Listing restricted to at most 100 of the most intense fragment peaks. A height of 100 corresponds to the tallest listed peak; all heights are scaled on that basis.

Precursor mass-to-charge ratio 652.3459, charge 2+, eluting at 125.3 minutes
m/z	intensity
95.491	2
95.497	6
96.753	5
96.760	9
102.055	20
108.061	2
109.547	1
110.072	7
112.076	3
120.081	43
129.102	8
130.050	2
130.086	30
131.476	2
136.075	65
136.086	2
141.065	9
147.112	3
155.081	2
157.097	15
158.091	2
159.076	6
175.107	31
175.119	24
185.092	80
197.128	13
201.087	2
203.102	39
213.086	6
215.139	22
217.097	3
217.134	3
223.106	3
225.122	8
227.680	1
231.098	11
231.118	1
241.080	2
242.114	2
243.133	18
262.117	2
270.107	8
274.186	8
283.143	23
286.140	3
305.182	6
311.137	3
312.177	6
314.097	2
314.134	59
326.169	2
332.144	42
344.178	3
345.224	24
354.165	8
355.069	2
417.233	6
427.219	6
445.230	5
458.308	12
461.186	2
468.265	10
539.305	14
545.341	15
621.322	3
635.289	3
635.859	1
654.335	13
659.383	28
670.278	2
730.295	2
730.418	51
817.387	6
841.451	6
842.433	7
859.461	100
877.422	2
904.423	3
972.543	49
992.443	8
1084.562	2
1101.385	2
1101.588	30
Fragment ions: [(175.119, "y1 +R"), (274.186, "y2 +V"), (345.224, "y3 +A"), (458.308, "y4 +I"), (545.341, "y5 +S"), (659.383, "y6 +N"), (730.418, "y7 +A"), (859.461, "y8 +E"), (972.543, "y9 +I"), (1101.588, "y10 +E"), (203.102, "b2 +TT"), (332.144, "b3 +E"), (445.230, "b4 +I"), (158.091, "y1-NH3"), (841.451, "y8-H2O"), (842.433, "y8-NH3"), (1084.562, "y10-NH3"), (185.092, "b2-H2O"), (314.134, "b3-H2O"), (427.219, "b4-H2O"), (175.107, "a2"), (417.233, "a4"), (201.087, "EA internal"), (213.086, "TE-H2O internal"), (215.139, "EI-CO internal"), (225.122, "EI-H2O internal"), (231.098, "TE internal"), (243.133, "EI internal"), (326.169, "TEI-H2O internal"), (344.178, "TEI internal"), (102.055, "imm. E")]
Rank 1: TTEIEANSIAVR
Confidence in the match: very high, 99%
Chemical formula: C54H94N16O21; Calculated monoisotopic mass: 1302.6779 Da; Precursor mass error: -0.5 ppm; Bond coverage: 10 of 11

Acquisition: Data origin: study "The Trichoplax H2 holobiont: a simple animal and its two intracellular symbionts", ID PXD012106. The analysed material came from Trichoplax sp. H2. Sample details: material: whole animals. The proteins underwent trypsin digestion. Fragmentation: HCD; instrument: Q Exactive.